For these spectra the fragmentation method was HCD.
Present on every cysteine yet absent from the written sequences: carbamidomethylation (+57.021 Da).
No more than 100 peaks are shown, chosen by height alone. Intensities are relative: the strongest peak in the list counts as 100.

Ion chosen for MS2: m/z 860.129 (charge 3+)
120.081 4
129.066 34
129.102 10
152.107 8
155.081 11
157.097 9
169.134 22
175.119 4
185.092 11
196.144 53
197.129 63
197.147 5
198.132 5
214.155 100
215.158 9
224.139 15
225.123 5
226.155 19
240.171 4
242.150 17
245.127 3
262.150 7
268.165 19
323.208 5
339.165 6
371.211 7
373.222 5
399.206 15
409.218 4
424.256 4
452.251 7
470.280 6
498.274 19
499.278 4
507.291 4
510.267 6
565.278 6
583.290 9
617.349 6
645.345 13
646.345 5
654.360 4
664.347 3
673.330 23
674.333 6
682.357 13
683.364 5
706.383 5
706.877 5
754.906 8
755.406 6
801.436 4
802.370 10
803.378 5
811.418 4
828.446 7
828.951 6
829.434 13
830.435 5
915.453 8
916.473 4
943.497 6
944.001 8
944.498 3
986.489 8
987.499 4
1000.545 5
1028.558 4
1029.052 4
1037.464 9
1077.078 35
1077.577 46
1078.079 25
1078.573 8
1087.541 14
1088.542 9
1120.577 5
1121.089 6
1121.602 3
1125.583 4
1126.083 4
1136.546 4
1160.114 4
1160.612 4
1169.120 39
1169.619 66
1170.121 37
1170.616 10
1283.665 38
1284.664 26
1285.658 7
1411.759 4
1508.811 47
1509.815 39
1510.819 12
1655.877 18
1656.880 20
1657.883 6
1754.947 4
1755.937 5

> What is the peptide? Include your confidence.
QIPSPGLMVFPKPVTALEYTFSR
Estimated probability: 99%
Runners-up: n/a

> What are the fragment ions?
120.081 [imm F], 155.081 [internal-PG], 157.097 [internal-PS-CO], 169.134 [internal-PV-CO], 175.119 [y1], 185.092 [internal-PS], 197.129 [internal-PV], 198.132 [internal-PV isotope], 214.155 [a2], 215.158 [a2 isotope], 224.139 [b2-H2O], 225.123 [b2-NH3], 226.155 [internal-PK], 242.150 [b2], 245.127 [y2-NH3], 262.150 [y2], 268.165 [internal-PGL], 323.208 [internal-PKP], 339.165 [internal-PSPG], 373.222 [internal-FPK], 399.206 [internal-PGLM], 409.218 [y3], 452.251 [internal-PSPGL], 470.280 [internal-FPKP], 498.274 [internal-PGLMV], 499.278 [internal-PGLMV isotope], 510.267 [y4], 583.290 [internal-PSPGLM], 645.345 [internal-PGLMVF], 646.345 [internal-PGLMVF isotope], 673.330 [y5], 674.333 [y5 isotope], 706.383 [y12^2], 754.906 [y13^2], 755.406 [y13^2 isotope], 802.370 [y6], 803.378 [y6 isotope], 828.446 [y14^2], 828.951 [y14^2 isotope], 915.453 [y7], 943.497 [y16^2], 944.001 [y16^2 isotope], 944.498 [y16^2 2nd isotope], 986.489 [y8], 987.499 [y8 isotope], 1028.558 [y18^2], 1029.052 [y18^2 isotope], 1077.078 [y19^2], 1077.577 [y19^2 isotope], 1078.079 [y19^2 2nd isotope], 1078.573 [y19^2 3rd isotope], 1087.541 [y9], 1088.542 [y9 isotope], 1160.114 [y21-H2O^2], 1160.612 [y21-H2O^2 isotope], 1169.120 [y21^2], 1169.619 [y21^2 isotope], 1170.121 [y21^2 2nd isotope], 1170.616 [y21^2 3rd isotope], 1283.665 [y11], 1284.664 [y11 isotope], 1285.658 [y11 2nd isotope], 1411.759 [y12], 1508.811 [y13], 1509.815 [y13 isotope], 1510.819 [y13 2nd isotope], 1655.877 [y14], 1656.880 [y14 isotope], 1657.883 [y14 2nd isotope], 1754.947 [y15], 1755.937 [y15 isotope]

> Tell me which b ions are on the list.
b2.

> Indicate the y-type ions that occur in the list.
y1, y2, y3, y4, y5, y6, y7, y8, y9, y11, y12, y13, y14, y15, y16, y18, y19 and y21.